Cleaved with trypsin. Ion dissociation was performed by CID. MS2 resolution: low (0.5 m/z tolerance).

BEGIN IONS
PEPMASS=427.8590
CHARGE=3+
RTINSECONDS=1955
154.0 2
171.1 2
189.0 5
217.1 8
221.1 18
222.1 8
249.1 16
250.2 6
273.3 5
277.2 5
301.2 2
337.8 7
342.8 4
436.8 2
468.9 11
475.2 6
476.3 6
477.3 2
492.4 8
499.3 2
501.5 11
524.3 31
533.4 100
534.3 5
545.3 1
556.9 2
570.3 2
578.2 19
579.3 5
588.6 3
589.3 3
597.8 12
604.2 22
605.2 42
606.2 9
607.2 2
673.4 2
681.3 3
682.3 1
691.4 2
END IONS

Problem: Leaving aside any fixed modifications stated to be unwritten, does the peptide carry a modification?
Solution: Yes. Modification entry: oxidation on M4.

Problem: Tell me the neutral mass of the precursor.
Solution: 1280.555 Da, calculated as (m/z − 1.00728) × 3.

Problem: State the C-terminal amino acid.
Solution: The residue is lysine (K).

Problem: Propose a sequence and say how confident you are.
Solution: SEEM[+15.9949]DELREK
Reliability: secure, 99%

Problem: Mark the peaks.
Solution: y4(2+) = 273.3 | y5(2+) = 337.8 | y7(2+) = 468.9 | y8(2+) = 533.4 | y9(2+) = 597.8 | b2 = 217.1 | y8-H2O(2+) = 524.3 | b4-H2O = 475.2 | a2 = 189.0

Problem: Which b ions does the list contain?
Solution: b2.

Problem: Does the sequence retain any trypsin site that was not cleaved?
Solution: No cut occurred after R8, so the count is 1.

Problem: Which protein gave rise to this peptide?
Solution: Lon protease 2 (lon2, Q6MGP8, Bdellovibrio bacteriovorus), residues 253 to 262.

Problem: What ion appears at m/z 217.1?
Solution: m/z 217.1: b2, the first 2 residues (SE), charge 1+.